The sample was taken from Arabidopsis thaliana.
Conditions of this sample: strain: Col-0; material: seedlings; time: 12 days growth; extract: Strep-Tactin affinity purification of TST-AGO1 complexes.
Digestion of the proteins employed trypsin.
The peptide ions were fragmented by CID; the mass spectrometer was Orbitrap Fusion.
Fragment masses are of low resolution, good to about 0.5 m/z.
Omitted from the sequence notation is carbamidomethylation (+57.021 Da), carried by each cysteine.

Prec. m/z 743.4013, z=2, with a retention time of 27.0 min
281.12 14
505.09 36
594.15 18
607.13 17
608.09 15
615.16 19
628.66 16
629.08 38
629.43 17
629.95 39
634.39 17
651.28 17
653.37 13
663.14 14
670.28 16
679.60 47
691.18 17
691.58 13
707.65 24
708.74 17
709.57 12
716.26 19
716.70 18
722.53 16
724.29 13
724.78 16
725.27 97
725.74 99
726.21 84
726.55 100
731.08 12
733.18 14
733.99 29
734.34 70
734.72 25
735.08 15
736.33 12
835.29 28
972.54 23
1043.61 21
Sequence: SLIEAHVEKTGSSK 0.90
Mods: none
Theoretical neutral mass: 1484.7835 Da
Error: +3.1 ppm
Explained intensity: 16%
Precursor neutral mass: 1484.788 Da
Identified fragments: 607.13 y6 | 736.33 y7 | 835.29 y8 | 972.54 y9 | 1043.61 y10 | 651.28 b6 | 734.34 prec-H2O^2